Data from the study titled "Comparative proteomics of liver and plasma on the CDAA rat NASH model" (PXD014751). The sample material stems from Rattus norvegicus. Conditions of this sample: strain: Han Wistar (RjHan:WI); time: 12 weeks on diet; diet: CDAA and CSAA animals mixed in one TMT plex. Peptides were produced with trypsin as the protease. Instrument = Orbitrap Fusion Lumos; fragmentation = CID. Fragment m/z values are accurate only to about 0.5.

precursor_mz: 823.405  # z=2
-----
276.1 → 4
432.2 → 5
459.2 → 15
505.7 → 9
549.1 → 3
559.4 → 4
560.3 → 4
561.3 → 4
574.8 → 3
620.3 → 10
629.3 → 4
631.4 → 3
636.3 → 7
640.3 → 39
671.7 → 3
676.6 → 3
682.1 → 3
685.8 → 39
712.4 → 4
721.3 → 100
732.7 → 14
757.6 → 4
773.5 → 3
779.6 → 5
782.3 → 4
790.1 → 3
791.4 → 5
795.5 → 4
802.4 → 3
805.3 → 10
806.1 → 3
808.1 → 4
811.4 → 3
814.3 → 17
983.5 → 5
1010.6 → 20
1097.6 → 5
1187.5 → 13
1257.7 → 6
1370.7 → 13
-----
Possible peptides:
- [TMT6plex]-TQPPEDISC[Carbamidomethyl]IAW, confident
PTMs: a TMT 6/10/11-plex tag on the N-terminus and carbamidomethylation on C9 | Monoisotopic mass: 1644.8020 Da | Share of listed intensity explained: 24% | Source protein: Protein transport protein Sec31A (Sec31a, Q9Z2Q1) | Taxon: Rattus norvegicus | Precursor neutral mass: 1644.795 Da | Termini: one end was not made by the enzyme | Order not fixed by the main ion series: T1-Q2, P3-E5, D6-I7, A11-W12
Peak assignments: 276.1: y2 | 459.2: b2 | 549.1: y4 | 782.3: b5 | 814.3: precursor-H2O++ | 1010.6: b7 | 1097.6: b8 | 1187.5: y10 | 1257.7: b9 | 1370.7: b10